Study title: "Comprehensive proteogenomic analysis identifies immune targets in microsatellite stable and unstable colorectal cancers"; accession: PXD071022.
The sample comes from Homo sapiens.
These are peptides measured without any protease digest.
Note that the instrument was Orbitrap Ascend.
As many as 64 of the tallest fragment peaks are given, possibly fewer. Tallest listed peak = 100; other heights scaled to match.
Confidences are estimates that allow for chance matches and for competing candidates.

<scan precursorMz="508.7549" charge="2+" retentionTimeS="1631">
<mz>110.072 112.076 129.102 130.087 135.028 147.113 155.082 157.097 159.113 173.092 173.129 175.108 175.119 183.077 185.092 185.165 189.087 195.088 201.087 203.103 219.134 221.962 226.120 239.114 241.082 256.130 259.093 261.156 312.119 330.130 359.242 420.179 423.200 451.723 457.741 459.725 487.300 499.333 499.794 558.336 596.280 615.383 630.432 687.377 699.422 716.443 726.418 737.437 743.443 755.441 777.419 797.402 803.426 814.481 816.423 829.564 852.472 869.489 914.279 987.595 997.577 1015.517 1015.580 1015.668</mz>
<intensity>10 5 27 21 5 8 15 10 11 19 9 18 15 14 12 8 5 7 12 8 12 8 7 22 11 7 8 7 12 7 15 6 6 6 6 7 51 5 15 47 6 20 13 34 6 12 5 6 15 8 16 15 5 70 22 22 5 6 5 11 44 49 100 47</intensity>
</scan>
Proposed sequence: EAEEAGAALR
Confidence: 99%
Alternatives: none
Matched intensity: 24% | Bond coverage: 6 of 9 | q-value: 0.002 | Residues the ladder does not order: E1-A2, G6-A7, A8-L9
Matched peaks: 175.12 y1; 359.24 y3; 487.30 y5; 558.34 y6; 687.38 y7; 816.42 y8; 201.09 b2; 330.13 b3; 183.08 b2-H2O; 312.12 b3-H2O; 173.09 a2